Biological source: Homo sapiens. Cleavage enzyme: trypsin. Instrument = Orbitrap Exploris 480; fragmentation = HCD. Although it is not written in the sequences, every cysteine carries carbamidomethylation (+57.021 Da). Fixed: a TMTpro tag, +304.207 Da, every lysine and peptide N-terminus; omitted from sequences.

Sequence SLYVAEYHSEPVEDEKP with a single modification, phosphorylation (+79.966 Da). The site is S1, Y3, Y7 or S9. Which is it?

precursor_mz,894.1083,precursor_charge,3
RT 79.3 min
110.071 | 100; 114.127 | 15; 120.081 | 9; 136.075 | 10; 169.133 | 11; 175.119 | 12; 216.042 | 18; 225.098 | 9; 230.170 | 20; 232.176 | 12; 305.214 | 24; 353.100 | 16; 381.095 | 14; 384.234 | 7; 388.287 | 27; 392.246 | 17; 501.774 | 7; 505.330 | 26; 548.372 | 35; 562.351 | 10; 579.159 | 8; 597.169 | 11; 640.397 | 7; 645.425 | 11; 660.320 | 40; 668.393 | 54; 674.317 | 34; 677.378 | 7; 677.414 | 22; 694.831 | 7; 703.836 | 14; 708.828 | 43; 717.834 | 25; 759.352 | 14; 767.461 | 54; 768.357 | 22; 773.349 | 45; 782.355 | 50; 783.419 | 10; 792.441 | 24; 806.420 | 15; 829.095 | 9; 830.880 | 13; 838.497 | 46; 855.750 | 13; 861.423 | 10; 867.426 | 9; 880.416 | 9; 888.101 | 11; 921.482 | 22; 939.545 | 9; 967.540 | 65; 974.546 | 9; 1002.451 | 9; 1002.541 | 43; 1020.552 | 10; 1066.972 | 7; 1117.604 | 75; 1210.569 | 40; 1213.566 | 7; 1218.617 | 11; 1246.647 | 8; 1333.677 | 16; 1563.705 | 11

ion(s): b8²⁺ at 674.317, b7 at 1210.569 and y9 at 1333.677 | fits: Y7 | does not fit: S9. A fit to b3 at 668.393, b4 at 767.461 and b6 at 967.540 is obtained with Y7 and not with Y3. Fits Y7, not S1: b3 at 668.393, b4 at 767.461 and b6 at 967.540. The site is Y7: SLYVAEY(ph)HSEPVEDEKP.

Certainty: 99%
Peak identities: 110.071 is imm(H) | 136.075 is imm(Y) | 216.042 is imm(Y(ph)) | 225.098 is int(HS) | 305.214 is cleaved tag | 353.100 is int(Y(ph)H-CO) | 381.095 is int(Y(ph)H) | 392.246 is b1 | 501.774 is y6-H2O²⁺ | 505.330 is b2 | 548.372 is y2 | 562.351 is int(EK) | 597.169 is int(EY(ph)HS) | 640.397 is a3 | 668.393 is b3 | 674.317 is b8²⁺ | 677.378 is int(DEK) | 677.414 is y3 | 708.828 is b9-H2O²⁺ | 717.834 is b9²⁺ | 767.461 is b4 | 773.349 is b10-H2O²⁺ | 782.355 is b10²⁺ | 792.441 is y4 | 806.420 is int(EDEK) | 830.880 is b11²⁺ | 838.497 is b5 | 880.416 is b12²⁺ | 888.101 is precursor-H2O³⁺ | 921.482 is y5 | 939.545 is a6 | 967.540 is b6 | 1002.451 is b14²⁺ | 1002.541 is y6-H2O | 1020.552 is y6 | 1066.972 is b15²⁺ | 1117.604 is y7 | 1210.569 is b7 | 1246.647 is y8 | 1333.677 is y9 | 1563.705 is b10